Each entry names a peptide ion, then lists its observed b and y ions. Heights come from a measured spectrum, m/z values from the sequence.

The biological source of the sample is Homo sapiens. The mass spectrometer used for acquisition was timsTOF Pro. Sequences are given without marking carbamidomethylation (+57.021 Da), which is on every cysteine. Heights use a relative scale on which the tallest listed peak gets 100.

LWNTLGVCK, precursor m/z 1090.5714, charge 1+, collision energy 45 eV
307.14, 100 "y2"
406.21, 84 "y3"
414.21, 40 "b3"
463.23, 98 "y4"
515.26, 21 "b4"
576.32, 61 "y5"
628.35, 42 "b5"
677.37, 15 "y6"
784.44, 39 "b7"
791.41, 57 "y7"
944.47, 76 "b8"
977.49, 69 "y8"

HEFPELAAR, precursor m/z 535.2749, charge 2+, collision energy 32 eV
267.11, 36 "b2"
317.19, 21 "y3"
414.18, 36 "b3"
430.28, 6 "y4"
559.32, 6 "y5"
640.27, 20 "b5"
656.37, 95 "y6"
753.36, 32 "b6"
803.44, 95 "y7"
824.39, 32 "b7"
932.48, 100 "y8"

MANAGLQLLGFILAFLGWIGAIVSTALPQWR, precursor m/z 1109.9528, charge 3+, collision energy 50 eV
388.16, 40 "b4"
489.26, 28 "y3"
558.27, 41 "b6"
586.31, 77 "y4"
686.33, 28 "b7"
699.39, 43 "y5"
770.43, 26 "y6"
799.41, 35 "b8"
871.48, 30 "y7"
912.50, 33 "b9"
958.51, 29 "y8"
969.52, 18 "b10"
1057.58, 100 "y9"
1170.66, 7 "y10"
1241.70, 41 "y11"
1298.72, 30 "y12"
1411.81, 7 "y13"

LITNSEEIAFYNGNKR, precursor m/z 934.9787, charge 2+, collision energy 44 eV
227.18, 34 "b2"
328.22, 98 "b3"
442.27, 37 "b4"
474.28, 37 "y4"
529.30, 36 "b5"
588.32, 100 "y5"
658.34, 73 "b6"
751.38, 60 "y6"
787.38, 36 "b7"
898.45, 69 "y7"
900.47, 37 "b8"
969.49, 31 "y8"
971.50, 40 "b9"
1082.57, 73 "y9"
1118.57, 79 "b10"
1211.62, 61 "y10"
1427.69, 42 "y12"

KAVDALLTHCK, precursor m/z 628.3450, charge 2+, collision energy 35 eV
200.14, 26 "b2"
299.21, 56 "b3"
307.14, 76 "y2"
414.23, 38 "b4"
444.20, 92 "y3"
485.27, 40 "b5"
545.25, 69 "y4"
598.36, 17 "b6"
658.33, 59 "y5"
711.44, 30 "b7"
771.42, 100 "y6"
812.49, 38 "b8"
842.46, 36 "y7"
949.55, 26 "b9"
957.48, 54 "y8"
1056.55, 19 "y9"
1109.58, 7 "b10"
1127.59, 39 "y10"

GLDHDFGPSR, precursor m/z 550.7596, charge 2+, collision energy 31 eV
286.14, 28 "b3"
359.20, 38 "y3"
416.23, 84 "y4"
423.20, 13 "b4"
538.23, 45 "b5"
563.29, 100 "y5"
678.32, 56 "y6"
685.29, 34 "b6"
742.32, 14 "b7"
815.38, 58 "y7"
930.41, 26 "y8"